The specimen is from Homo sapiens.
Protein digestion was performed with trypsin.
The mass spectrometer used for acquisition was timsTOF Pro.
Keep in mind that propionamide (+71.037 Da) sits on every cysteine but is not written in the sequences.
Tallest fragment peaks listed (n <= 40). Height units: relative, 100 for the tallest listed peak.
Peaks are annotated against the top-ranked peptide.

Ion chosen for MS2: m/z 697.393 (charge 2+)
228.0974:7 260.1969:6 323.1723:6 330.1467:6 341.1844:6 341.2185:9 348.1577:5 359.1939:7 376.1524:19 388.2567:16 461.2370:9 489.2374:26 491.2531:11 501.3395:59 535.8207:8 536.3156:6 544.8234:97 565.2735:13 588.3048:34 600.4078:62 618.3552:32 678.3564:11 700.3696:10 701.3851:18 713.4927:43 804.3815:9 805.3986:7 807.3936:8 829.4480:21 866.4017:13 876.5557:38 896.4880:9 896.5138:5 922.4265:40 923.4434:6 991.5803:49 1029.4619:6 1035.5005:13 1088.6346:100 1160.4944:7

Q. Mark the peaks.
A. 260.20 [y2] | 341.22 [int VIQ] | 376.15 [int PDY] | 388.26 [y3] | 489.24 [int PDYL] | 491.25 [int DYLV] | 501.34 [y4] | 535.82 [y9-18(2+)] | 544.82 [y9(2+)] | 588.30 [int PDYLV] | 600.41 [y5] | 618.36 [y10(2+)] | 701.39 [int PDYLVI] | 713.49 [y6] | 876.56 [y7] | 991.58 [y8] | 1088.63 [y9]

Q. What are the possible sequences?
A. ASFPDYLVIQIK
Confidence: 99%
Could also be: nothing close